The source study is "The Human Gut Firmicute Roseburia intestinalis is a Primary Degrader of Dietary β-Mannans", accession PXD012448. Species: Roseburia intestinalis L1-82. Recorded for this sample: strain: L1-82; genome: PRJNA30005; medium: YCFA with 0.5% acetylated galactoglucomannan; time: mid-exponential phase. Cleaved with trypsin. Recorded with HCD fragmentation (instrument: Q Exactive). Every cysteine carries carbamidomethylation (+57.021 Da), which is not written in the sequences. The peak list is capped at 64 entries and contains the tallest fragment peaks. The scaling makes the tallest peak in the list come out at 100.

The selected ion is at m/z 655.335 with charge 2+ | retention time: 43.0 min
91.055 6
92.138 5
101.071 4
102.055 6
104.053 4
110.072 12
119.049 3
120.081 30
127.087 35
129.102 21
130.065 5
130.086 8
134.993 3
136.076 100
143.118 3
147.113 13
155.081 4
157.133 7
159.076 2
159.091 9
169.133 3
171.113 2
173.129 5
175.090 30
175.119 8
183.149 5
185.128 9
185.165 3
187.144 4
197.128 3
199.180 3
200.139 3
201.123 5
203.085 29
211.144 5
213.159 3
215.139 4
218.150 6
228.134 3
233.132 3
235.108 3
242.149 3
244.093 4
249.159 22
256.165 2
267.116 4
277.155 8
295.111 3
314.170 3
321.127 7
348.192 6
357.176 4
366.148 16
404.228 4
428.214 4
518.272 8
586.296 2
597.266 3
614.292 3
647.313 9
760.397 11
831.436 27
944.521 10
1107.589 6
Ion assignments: {"y(1)": 147.11, "y(2)": 218.15, "y(3)": 404.23, "y(4)": 518.27, "y(5)": 647.31, "y(6)": 760.40, "y(7)": 831.44, "y(8)": 944.52, "y(9)": 1107.59, "b(2)": 203.09, "b(3)": 366.15, "y(1)-H2O": 129.10, "y(1)-NH3": 130.09, "y(2)-H2O": 200.14, "y(2)-NH3": 201.12, "a(2)": 175.09, "int(LA-CO)": 157.13, "int(LA)": 185.13, "int(EN)": 244.09, "int(YL-CO)": 249.16, "int(MY-CO)": 267.12, "int(YL)": 277.16, "int(MY)": 295.11, "int(ALE)": 314.17, "int(YLA)": 348.19, "int(LEN)": 357.18, "int(ALEN)": 428.21, "E immonium": 102.06, "M immonium": 104.05, "Y immonium": 136.08, "W immonium": 159.09}
Call: AMYLALENWAK
Conf.: firm, 99%
Calculated mass: 1308.6536 Da
Bonds covered: 9 of 10
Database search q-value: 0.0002
Taxon: Roseburia intestinalis
Observed mass: 1308.655 Da